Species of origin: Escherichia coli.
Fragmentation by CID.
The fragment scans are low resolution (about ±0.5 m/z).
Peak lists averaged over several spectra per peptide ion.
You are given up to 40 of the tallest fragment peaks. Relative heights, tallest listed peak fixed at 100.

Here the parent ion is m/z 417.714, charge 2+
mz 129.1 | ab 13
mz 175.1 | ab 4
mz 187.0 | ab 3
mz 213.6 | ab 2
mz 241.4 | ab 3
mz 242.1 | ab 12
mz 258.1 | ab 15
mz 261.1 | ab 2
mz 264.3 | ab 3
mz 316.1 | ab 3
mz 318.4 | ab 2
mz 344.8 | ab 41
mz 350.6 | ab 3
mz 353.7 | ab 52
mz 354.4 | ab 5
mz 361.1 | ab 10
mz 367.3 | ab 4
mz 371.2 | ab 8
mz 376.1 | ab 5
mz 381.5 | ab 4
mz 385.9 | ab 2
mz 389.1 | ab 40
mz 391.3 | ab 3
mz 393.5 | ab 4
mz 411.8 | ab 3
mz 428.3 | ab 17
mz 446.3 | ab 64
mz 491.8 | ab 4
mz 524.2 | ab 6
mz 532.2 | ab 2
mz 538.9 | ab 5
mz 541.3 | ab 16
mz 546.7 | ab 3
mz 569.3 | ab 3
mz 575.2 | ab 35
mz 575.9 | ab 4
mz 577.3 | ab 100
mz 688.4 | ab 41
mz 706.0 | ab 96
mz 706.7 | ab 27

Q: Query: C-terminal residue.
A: Lysine, i.e. K.

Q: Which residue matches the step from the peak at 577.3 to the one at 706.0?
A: Peak-to-peak difference 128.7; matches glutamate (E), residue mass 129.0.

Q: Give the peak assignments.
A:
389.1,y3+ +ELK
577.3,y5+ +ST
706.0,y6+ +E
353.7,y6++
129.1,b2+ +GA
258.1,b3+ +E
446.3,b5+ +ST
575.2,b6+ +E
688.4,b7+ +L
242.1,y2-H2O+
371.2,y3-H2O+
428.3,b5-H2O+

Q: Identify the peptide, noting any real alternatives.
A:
1) GAESTELK (near certain)

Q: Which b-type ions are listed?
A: b2, b3, b5, b6 and b7.